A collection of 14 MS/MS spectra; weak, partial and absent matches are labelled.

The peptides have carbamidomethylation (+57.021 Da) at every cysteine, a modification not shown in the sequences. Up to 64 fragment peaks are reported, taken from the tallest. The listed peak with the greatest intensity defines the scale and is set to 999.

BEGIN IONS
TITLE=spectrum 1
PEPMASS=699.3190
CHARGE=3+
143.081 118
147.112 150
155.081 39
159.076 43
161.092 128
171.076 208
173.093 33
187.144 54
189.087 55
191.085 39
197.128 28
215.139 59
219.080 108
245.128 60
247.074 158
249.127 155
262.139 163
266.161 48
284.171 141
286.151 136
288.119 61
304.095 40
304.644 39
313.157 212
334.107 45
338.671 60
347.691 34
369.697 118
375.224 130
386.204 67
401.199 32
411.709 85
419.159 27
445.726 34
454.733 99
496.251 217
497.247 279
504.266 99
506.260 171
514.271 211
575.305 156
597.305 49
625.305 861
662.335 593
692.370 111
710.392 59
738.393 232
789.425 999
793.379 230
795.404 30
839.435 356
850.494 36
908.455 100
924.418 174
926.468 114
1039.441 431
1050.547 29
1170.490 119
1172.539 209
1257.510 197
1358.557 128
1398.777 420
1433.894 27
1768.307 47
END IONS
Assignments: 625.305 b5+; 662.335 y6+; 1039.441 y9+; 839.435 b7+; 497.247 b4+; 738.393 b6+; 793.379 y7+; 313.157 b5++; 1172.539 b10+; 171.076 internal TS-H2O; 1257.510 y11+; 924.418 y8+; 262.139 y2+; 247.074 internal MD; 575.305 y5+; 249.127 b4++; 147.112 y1+; 286.151 b2+; 375.224 y3+; 161.092 internal TS-CO; 1358.557 y12+; 1170.490 y10+; 369.697 b6++; 926.468 b8+; 219.080 internal SM; 908.455 b8-H2O+; 504.266 y4+; 454.733 b8-H2O++; 411.709 b7-NH3++; 288.119 internal SAE; 710.392 a6+; 215.139 internal LT; 189.087 internal TS; 187.144 internal LT-CO; 334.107 internal SMD; 159.076 internal SA; 304.644 b5-NH3++; 191.085 internal SM-CO; 197.128 internal LT-H2O; 419.159 internal MSAE
First choice: REPNQLTSMDMMSAELDK
Confidence in the match: confident
Bond coverage: 15 of 17
Protein: Mediator of RNA polymerase II transcription subunit 1.1 (sop-3, Q9N4G4)

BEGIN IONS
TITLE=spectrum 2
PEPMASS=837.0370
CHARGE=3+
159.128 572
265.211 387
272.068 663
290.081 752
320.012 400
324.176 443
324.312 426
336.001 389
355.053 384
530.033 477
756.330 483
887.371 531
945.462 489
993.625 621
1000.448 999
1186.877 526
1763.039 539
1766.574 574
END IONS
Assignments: 1000.448 y8+; 290.081 b2+; 272.068 b2-H2O+; 887.371 y7+; 756.330 y6+
First choice: ECLGDGSLDQYSAIIMDEAHER
Confidence in the match: possible

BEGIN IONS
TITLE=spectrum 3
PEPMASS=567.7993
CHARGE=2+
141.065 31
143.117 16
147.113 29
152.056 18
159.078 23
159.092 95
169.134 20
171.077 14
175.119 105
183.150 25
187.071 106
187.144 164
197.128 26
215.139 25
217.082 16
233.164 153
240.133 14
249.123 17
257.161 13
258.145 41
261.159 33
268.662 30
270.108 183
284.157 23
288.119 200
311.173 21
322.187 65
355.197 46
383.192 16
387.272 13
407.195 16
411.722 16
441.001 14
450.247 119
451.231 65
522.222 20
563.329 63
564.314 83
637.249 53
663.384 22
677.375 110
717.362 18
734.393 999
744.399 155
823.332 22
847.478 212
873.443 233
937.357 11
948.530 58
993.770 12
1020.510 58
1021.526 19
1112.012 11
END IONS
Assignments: 734.393 y6+; 847.478 y7+; 288.119 b3+; 270.108 b3-H2O+; 187.144 internal TL-CO; 450.247 y3+; 677.375 y5+; 187.071 b2+; 175.119 y1+; 322.187 y2+; 563.329 y4+; 948.530 y8+; 197.128 internal TL-H2O; 215.139 internal TL; 159.078 a2+; 717.362 y6-NH3+; 383.192 b4-H2O+; 217.082 internal DT
First choice: ADTLGNIQFR
Confidence in the match: confident
Bond coverage: 8 of 9
Protein: Probable succinyl-CoA:3-ketoacid coenzyme A transferase, mitochondrial (C05C10.3, Q09450)

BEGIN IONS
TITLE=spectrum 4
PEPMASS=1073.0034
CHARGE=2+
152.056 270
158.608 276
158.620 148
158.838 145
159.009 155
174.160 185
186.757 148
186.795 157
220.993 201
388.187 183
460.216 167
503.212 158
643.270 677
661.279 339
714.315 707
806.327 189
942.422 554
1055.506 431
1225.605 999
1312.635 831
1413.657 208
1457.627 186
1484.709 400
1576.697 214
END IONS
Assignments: 1225.605 y11+; 1312.635 y12+; 714.315 b7-H2O+; 643.270 b6-H2O+; 942.422 y8+; 1055.506 y9+; 1484.709 y14+; 661.279 b6+; 388.187 b3+; 503.212 b4+
First choice: [Gln->pyro-Glu]-QYIDGTATSGLLTDYTESAR
Confidence in the match: probable
Bond coverage: 7 of 19
Protein: Cell division cycle 5-like protein (cdc-5l, G5EFC4)

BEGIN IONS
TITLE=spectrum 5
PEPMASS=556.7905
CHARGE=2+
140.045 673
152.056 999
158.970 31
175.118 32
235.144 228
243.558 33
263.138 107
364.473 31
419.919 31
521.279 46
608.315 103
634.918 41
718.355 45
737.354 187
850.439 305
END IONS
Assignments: 850.439 y8+; 235.144 a2+; 737.354 y7+; 263.138 b2+; 608.315 y6+; 521.279 y5+; 175.118 y1+
First choice: VYLESFAAGR
Confidence in the match: confident
Bond coverage: 5 of 9
Protein: Flavin-containing monooxygenase (fmo-3, G5ECJ8)

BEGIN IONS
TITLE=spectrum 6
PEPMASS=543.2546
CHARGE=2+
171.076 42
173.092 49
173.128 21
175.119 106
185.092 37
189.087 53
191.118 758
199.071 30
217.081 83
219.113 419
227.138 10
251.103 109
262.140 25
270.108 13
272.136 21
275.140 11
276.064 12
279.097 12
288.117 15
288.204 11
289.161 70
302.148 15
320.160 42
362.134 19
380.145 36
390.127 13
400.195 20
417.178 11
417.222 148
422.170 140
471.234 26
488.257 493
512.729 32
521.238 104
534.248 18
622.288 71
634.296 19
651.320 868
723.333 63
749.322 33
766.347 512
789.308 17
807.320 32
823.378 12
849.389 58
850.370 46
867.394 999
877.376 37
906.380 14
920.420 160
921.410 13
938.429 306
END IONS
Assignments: 867.394 y7+; 651.320 y5+; 191.118 a2+; 766.347 y6+; 488.257 y4+; 219.113 b2+; 938.429 y8+; 920.420 y8-H2O+; 417.222 y3+; 251.103 internal DY-CO; 175.119 y1+; 217.081 internal TD; 289.161 y2+; 849.389 y7-H2O+; 189.087 internal TD-CO; 173.092 internal AT; 850.370 y7-NH3+; 320.160 b3+; 380.145 internal TDY; 749.322 y6-NH3+; 199.071 internal TD-H2O; 471.234 y4-NH3+; 272.136 y2-NH3+; 400.195 y3-NH3+; 362.134 internal TDY-H2O; 634.296 y5-NH3+; 534.248 precursor-H2O++; 302.148 b3-H2O+; 288.117 internal ATD; 921.410 y8-NH3+; 270.108 internal ATD-H2O; 279.097 internal DY; 417.178 b4-H2O+
First choice: FATDYAQNR
Confidence in the match: confident
Bond coverage: 8 of 8
Protein: AT-rich interactive domain-containing protein arid-1 (arid-1, A0A0K3AXH1)

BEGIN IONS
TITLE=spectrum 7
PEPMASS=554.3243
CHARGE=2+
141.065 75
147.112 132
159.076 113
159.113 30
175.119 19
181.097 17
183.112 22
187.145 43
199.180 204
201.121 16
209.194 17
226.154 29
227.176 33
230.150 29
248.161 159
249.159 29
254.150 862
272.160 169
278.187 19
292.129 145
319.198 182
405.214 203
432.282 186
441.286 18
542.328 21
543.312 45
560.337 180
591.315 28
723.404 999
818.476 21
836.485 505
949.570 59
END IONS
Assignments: 723.404 y6+; 254.150 b3-H2O+; 836.485 y7+; 199.180 internal LL-CO; 405.214 internal LYQ; 432.282 y4+; 319.198 y3+; 560.337 y5+; 272.160 b3+; 248.161 y2+; 292.129 internal YQ; 147.112 y1+; 159.076 b2+; 141.065 b2-H2O+; 949.570 y8+; 543.312 y5-NH3+; 227.176 internal LL; 230.150 y2-H2O+; 542.328 y5-H2O+; 818.476 y7-H2O+
First choice: GTLLYQLATK
Confidence in the match: confident
Bond coverage: 8 of 9
Protein: Probable glutamine--tRNA ligase (qars-1, O62431)

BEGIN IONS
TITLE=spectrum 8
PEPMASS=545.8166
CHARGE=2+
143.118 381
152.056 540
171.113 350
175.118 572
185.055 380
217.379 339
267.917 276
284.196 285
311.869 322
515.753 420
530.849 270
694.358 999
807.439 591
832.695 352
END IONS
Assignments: 694.358 y6+; 807.439 y7+; 175.118 y1+; 143.118 a2+; 171.113 b2+; 284.196 b3+
First choice: AVILFESGVR
Confidence in the match: probable
Bond coverage: 4 of 9
Protein: Nuclear export mediator factor NEMF (CELE_Y82E9BR.18, Q9BKR5)

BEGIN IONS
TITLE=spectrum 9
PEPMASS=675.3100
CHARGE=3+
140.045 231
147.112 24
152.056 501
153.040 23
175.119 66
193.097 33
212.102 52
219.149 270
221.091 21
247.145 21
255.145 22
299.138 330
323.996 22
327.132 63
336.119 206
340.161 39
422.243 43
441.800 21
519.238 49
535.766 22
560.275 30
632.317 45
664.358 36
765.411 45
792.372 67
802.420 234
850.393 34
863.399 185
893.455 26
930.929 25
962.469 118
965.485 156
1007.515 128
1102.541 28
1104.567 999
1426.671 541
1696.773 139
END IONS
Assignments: 1426.671 y13+; 336.119 b3+; 863.399 y8+; 962.469 y9+; 792.372 y7+; 175.119 y1+; 193.097 a2+; 930.929 y17++; 221.091 b2+
First choice: YGDYVPETHVAGCLTADR
Confidence in the match: probable
Bond coverage: 8 of 17
Protein: Moesin/ezrin/radixin homolog 1 (erm-1, G5EGU8)

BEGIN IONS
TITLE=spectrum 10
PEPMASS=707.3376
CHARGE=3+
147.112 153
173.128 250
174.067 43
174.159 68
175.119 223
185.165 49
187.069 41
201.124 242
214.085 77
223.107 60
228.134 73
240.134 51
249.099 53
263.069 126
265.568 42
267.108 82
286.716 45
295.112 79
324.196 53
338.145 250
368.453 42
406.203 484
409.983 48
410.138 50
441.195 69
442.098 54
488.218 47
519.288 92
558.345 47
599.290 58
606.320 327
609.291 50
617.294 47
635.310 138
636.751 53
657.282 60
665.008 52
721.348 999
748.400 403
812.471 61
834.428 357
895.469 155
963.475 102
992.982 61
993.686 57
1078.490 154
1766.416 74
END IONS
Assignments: 721.348 y7+; 406.203 y4+; 748.400 b7+; 834.428 y8+; 606.320 y6+; 173.128 internal SI-CO; 338.145 b3+; 201.124 internal SI; 175.119 y1+; 895.469 b8+; 1078.490 y10+; 635.310 b6+; 263.069 internal M[Oxidation]D; 963.475 y9+; 519.288 y5+; 267.108 b2+; 295.112 internal FM[Oxidation]; 249.099 b2-H2O+; 410.138 internal FM[Oxidation]D; 617.294 b6-H2O+
First choice: EHAPSIIFM[Oxidation]DEIDSIGSSR
Confidence in the match: confident
Bond coverage: 13 of 18

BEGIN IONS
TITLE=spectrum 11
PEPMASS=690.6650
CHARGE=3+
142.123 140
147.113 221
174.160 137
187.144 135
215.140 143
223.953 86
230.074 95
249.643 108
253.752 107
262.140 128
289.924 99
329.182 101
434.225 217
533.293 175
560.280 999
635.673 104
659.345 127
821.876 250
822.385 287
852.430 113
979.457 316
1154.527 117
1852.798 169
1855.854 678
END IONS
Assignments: 1855.854 y17+; 821.876 y15++; 147.113 y1+; 434.225 y4+; 533.293 y5+; 215.140 b2+; 187.144 a2+; 262.140 y2+; 329.182 b3+
First choice: ITNVAFRDDGESTMVTADK
Confidence in the match: probable
Bond coverage: 7 of 18
Protein: WD_REPEATS_REGION domain-containing protein (CELE_Y45F10D.7, O62477)

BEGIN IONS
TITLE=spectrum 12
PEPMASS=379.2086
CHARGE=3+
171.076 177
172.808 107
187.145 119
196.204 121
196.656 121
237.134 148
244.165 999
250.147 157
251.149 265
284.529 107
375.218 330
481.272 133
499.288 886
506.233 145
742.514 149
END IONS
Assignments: 244.165 y2+; 499.288 y5+; 375.218 y7++; 251.149 internal HL; 250.147 y5++; 237.134 internal VH; 506.233 b5-H2O+; 481.272 y5-H2O+
First choice: ESAVHLPGTPK
Confidence in the match: probable
Bond coverage: 3 of 10
Protein: rRNA biogenesis protein RRP5 (let-716, Q18038)

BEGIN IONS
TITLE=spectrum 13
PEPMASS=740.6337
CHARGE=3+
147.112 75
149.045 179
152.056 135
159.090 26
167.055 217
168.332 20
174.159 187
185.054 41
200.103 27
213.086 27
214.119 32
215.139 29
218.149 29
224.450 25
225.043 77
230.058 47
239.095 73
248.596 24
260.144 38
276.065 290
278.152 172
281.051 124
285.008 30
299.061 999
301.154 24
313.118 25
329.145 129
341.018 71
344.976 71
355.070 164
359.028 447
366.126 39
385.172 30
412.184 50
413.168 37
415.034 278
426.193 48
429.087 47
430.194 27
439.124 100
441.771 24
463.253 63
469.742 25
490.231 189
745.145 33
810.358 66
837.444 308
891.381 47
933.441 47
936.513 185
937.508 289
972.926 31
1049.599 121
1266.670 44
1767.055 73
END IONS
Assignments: 276.065 b2+; 490.231 y4+; 278.152 y2+; 439.124 b3+; 147.112 y1+; 933.441 y8+; 891.381 y15++; 260.144 y2-H2O+; 972.926 y16++
First choice: CDYYCDTTHAICGLPDMK
Confidence in the match: probable
Bond coverage: 6 of 17
Protein: Extracellular serine/threonine protein kinase CeFam20 (famk-1, Q9XTW2)

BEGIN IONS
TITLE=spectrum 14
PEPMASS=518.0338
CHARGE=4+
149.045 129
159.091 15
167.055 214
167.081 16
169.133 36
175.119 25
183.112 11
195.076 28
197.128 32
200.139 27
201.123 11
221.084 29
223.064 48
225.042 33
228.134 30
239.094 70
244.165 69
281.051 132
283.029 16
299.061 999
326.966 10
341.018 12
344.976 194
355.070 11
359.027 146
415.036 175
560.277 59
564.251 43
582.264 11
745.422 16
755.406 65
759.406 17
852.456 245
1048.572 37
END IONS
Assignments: 852.456 y7+; 755.406 y6+; 564.251 b5-H2O+; 1048.572 y9+; 175.119 y1+; 582.264 b5+
First choice: HTNQTVVAGIPVPPEKPER
Confidence in the match: probable
Bond coverage: 5 of 18
Protein: Protein FAM76A (CELE_K04F10.7, O44772)

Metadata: Sample from Caenorhabditis elegans. Digestion enzyme: trypsin. What were the spectra measured on? Q Exactive. Charge deconvolution was applied to those fragments whose charge was readable.